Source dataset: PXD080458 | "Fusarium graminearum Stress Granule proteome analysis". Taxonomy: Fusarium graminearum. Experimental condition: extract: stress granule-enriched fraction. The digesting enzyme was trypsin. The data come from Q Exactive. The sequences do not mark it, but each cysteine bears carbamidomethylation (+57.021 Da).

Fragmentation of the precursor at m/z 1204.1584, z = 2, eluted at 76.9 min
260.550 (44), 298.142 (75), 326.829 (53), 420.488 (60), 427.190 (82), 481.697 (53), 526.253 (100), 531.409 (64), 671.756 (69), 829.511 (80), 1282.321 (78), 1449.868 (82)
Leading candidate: AVPEAEVVGEGLEAVQLGINTLAK
Assignment confidence: 60%
Observed mass: 2406.302 Da
Peak labels:
| m/z | ion |
|---|---|
| 829.51 | y8 |